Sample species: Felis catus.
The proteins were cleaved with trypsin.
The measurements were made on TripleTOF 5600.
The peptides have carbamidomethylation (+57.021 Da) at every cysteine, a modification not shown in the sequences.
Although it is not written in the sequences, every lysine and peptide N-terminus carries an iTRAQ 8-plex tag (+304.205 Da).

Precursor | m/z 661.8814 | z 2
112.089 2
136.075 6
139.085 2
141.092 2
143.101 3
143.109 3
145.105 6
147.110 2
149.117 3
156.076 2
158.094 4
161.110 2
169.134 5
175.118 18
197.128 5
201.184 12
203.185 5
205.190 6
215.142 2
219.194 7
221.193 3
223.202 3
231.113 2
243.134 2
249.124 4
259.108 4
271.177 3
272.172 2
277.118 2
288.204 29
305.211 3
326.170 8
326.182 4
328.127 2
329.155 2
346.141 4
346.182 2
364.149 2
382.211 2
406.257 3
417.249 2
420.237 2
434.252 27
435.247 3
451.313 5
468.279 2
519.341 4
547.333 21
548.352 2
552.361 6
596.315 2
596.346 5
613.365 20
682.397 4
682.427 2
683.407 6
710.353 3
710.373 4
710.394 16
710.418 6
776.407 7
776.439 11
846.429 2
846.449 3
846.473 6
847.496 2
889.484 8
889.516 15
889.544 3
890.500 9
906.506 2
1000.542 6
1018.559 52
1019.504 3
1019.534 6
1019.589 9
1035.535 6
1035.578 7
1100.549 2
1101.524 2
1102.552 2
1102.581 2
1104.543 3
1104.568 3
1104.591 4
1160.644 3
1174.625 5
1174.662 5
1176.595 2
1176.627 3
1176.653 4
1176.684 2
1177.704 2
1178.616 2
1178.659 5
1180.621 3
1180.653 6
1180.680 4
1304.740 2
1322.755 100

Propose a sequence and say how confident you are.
{"ELYPVELR": "99%"}

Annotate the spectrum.
- 136.075: imm Y
- 158.094: y1-NH3
- 175.118: y1
- 271.177: y2-NH3
- 288.204: y2
- 305.211: cleaved tag
- 326.170: internal PVE
- 406.257: a1
- 417.249: y3
- 434.252: b1
- 519.341: a2
- 547.333: b2
- 596.346: y5-NH3
- 613.365: y5
- 682.397: a3
- 710.394: b3
- 776.439: y6
- 889.516: y7
- 906.506: b5
- 1035.578: b6
- 1322.755: precursor